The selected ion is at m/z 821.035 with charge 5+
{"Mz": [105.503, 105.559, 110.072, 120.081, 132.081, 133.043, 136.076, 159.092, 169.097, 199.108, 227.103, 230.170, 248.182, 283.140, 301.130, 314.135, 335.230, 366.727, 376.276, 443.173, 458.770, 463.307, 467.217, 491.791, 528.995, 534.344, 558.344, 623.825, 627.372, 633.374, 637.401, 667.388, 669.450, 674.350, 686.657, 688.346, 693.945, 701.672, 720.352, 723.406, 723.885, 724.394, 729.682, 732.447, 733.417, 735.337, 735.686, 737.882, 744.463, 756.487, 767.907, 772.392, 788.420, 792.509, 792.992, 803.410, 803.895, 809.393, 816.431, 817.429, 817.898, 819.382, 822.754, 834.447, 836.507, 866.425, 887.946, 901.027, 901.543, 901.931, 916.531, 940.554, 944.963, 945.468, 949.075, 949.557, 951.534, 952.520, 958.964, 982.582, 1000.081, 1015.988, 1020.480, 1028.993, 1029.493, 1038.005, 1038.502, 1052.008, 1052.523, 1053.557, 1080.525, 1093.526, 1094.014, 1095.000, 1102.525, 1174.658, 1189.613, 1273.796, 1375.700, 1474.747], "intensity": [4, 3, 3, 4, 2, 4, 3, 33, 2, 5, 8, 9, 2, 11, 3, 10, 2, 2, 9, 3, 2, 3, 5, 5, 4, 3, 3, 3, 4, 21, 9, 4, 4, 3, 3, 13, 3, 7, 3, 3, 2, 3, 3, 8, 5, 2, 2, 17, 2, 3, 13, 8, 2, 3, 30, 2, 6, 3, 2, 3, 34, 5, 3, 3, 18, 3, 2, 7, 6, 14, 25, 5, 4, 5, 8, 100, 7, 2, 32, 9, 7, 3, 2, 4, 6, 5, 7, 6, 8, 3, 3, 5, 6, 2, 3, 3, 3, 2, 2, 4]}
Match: [TMT6plex]-AFQFVETHGEVC[Carbamidomethyl]PANWTPESPTIK[TMT6plex]PSPTASK[TMT6plex]
Match confidence: confident
Alternative assignments: none close
Theoretical neutral mass: 4100.1286 Da | Bond coverage: 22 of 30 | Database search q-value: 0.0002 | From protein: Thioredoxin-dependent peroxide reductase, mitochondrial (Prdx3, Q9Z0V6) | Location: 219-249 | Order not shown by the fragments: A1-F4, V5-H8, P25-S26, P27-T28
Assigned peaks: 376.276 y1, 463.307 y2, 534.344 y3, 732.447 y5, 366.727 y5(2+), 916.531 y7, 458.770 y7(2+), 1273.796 y8, 637.401 y8(2+), 693.945 y9(2+), 744.463 y10(2+), 792.992 y11(2+), 528.995 y11(3+), 836.507 y12(2+), 901.027 y13(2+), 949.557 y14(2+), 633.374 y14(3+), 1000.081 y15(2+), 952.520 y22(3+), 723.406 b4, 1189.613 b8, 623.825 b9(2+), 1375.700 b10, 688.346 b10(2+), 1474.747 b11, 737.882 b11(2+), 817.898 b12(2+), 866.425 b13(2+), 901.931 b14(2+), 958.964 b15(2+), 1052.008 b16(2+), 1102.525 b17(2+), 940.554 y14-H2O(2+), 809.393 b12-NH3(2+), 1093.526 b17-H2O(2+), 1094.014 b17-NH3(2+), 817.429 precursor-H2O(5+), 169.097 internal-PA, 199.108 internal-TP, 227.103 internal-PE, 283.140 internal-PAN, 301.130 internal-NW, 314.135 internal-PES, 443.173 internal-C[Carbamidomethyl]PAN, 669.450 internal-PTIK[TMT6plex], 110.072 H immonium, 120.081 F immonium, 133.043 C(cam) immonium, 159.092 W immonium, 230.170 intact tag

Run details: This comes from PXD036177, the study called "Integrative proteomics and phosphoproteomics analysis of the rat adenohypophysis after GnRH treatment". The sample material stems from Rattus norvegicus. Conditions of this sample: material: adenohypophysis; multiplexed conditions: negative control and GnRH (gonadorelin) treated. Cleavage enzyme: trypsin. Data were collected with HCD fragmentation on Q Exactive HF.